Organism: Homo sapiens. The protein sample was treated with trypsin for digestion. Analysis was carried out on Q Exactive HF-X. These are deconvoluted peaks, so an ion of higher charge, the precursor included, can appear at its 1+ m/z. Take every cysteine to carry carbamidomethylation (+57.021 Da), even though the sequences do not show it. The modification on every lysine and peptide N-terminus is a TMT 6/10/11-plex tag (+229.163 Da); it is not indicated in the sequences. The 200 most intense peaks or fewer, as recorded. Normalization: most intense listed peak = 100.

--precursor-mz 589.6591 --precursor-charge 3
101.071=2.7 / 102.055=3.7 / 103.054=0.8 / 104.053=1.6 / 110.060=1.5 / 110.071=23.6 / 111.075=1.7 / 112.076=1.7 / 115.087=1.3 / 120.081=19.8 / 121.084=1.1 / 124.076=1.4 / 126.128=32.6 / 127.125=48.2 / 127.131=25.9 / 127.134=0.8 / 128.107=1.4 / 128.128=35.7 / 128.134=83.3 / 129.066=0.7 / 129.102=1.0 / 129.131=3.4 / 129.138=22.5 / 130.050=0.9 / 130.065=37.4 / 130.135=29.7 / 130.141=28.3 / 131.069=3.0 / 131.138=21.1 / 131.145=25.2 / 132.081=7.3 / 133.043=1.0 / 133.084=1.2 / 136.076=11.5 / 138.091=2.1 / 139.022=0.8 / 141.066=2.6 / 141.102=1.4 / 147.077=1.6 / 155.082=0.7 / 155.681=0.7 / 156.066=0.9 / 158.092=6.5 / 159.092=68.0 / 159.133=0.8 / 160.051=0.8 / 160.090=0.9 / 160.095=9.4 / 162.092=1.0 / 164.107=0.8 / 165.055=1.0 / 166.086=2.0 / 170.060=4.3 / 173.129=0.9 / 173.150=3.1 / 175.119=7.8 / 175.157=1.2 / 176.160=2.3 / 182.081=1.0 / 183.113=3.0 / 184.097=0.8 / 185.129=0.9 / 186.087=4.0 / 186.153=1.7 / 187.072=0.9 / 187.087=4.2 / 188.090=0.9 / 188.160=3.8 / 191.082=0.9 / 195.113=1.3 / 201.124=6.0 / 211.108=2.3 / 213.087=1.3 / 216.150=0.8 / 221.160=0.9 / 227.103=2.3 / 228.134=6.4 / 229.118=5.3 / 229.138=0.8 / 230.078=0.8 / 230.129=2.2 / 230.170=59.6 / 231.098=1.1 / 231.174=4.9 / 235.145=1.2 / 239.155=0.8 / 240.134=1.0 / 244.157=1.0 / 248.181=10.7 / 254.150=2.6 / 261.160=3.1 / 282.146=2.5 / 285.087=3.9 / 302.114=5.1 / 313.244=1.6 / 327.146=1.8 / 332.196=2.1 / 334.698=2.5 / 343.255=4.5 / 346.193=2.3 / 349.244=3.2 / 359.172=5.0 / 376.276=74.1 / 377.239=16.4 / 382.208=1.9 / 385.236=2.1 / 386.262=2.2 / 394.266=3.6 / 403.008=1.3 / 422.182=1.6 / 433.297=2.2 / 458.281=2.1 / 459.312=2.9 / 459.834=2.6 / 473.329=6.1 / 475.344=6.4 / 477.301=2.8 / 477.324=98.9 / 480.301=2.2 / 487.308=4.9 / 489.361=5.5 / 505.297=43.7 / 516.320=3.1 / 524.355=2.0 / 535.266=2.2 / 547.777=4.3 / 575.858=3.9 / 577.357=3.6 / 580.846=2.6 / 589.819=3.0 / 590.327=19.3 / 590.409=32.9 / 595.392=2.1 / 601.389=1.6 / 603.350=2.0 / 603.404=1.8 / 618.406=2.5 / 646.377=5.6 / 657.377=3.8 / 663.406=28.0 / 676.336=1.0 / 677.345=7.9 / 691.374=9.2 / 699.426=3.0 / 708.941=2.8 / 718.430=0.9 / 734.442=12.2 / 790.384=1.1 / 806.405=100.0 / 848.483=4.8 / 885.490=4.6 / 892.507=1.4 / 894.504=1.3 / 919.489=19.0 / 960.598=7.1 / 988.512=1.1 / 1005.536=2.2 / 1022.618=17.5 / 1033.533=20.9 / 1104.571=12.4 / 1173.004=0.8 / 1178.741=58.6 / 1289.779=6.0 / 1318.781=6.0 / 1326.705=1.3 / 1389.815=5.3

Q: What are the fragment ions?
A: 376.276 (y1 +K), 477.324 (y2 +T), 663.406 (y3 +W), 734.442 (y4 +A), 848.483 (y5 +N), 377.239 (b1 +F), 505.297 (b2 +Q), 691.374 (b3 +W), 806.405 (b4 +D), 919.489 (b5 +L), 1033.533 (b6 +N), 1104.571 (b7 +A), 459.312 (y2-H2O), 646.377 (y3-NH3), 349.244 (a1), 477.301 (a2), 1005.536 (a6), 158.092 (internal-NA-CO), 186.087 (internal-NA), 201.124 (internal-DL-CO), 228.134 (internal-LN), 229.118 (internal-DL), 302.114 (internal-WD), 359.172 (internal-AWT), 101.071 (imm. Q), 120.081 (imm. F), 159.092 (imm. W), 230.170 (whole tag), 126.128 (reporter ion), 127.125 (reporter ion), 127.131 (reporter ion), 127.134 (reporter ion), 128.128 (reporter ion), 128.134 (reporter ion), 129.131 (reporter ion), 129.138 (reporter ion), 130.135 (reporter ion), 130.141 (reporter ion), 131.138 (reporter ion), 131.145 (reporter ion), 121.084 (imm. F 13C), 229.138 (internal-LN 13C), 231.174 (whole tag 13C)

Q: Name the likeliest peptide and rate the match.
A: FQWDLNAWTK
Assignment confidence: confident, 99%

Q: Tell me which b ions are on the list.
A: b1, b2, b3, b4, b5, b6 and b7.